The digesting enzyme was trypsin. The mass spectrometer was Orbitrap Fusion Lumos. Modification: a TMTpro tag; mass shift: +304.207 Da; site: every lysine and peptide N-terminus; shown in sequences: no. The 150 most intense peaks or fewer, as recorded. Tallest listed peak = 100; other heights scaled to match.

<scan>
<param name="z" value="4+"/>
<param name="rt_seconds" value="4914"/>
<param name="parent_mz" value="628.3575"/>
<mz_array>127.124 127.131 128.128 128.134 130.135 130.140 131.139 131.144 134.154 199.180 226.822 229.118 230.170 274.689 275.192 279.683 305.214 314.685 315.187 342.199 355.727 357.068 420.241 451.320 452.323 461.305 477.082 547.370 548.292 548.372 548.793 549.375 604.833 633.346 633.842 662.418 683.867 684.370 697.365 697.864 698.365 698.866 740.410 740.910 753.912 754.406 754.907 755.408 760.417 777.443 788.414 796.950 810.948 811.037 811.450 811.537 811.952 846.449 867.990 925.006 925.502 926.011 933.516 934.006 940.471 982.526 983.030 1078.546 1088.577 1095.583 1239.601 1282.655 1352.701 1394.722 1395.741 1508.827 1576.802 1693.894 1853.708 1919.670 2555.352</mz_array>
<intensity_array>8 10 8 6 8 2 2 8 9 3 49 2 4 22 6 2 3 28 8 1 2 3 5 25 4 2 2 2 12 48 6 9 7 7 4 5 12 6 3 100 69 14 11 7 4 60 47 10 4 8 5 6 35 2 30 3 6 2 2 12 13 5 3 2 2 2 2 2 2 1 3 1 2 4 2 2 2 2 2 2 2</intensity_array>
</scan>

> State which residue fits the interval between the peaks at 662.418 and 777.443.
The gap equals 115.025 and corresponds to aspartate (D), which has a residue mass of 115.027.

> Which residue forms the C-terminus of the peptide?
Lysine, symbol K.

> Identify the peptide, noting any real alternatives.
1) DYLRQDIGEILIDNPK | 99%

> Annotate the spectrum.
451.32 → y1
548.37 → y2
274.69 → y2++
662.42 → y3
777.44 → y4
420.24 → b1
1095.58 → b6
548.29 → b6++
604.83 → b7++
633.35 → b8++
1394.72 → b9
697.86 → b9++
754.41 → b10++
810.95 → b11++
925.01 → b13++
760.42 → y4-NH3
1078.55 → b6-NH3
229.12 → internal DI
305.21 → whole tag
127.12 → tag reporter
127.13 → tag reporter
128.13 → tag reporter
128.13 → tag reporter
130.14 → tag reporter
130.14 → tag reporter
131.14 → tag reporter
131.14 → tag reporter
134.15 → tag reporter
275.19 → y2++ isotope
452.32 → y1 isotope
548.79 → b6++ isotope
549.38 → y2 isotope
633.84 → b8++ isotope
698.37 → b9++ isotope
698.87 → b9++ 2nd isotope
754.91 → b10++ isotope
755.41 → b10++ 2nd isotope
811.45 → b11++ isotope
811.95 → b11++ 2nd isotope
925.50 → b13++ isotope
926.01 → b13++ 2nd isotope

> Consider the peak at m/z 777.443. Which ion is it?
m/z 777.443 is y4: the last 4 residues (DNPK), charge 1+.

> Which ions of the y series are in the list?
y1, y2, y3 and y4.

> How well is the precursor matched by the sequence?
Theoretical m/z = 628.3582, thus error = -1.1 ppm.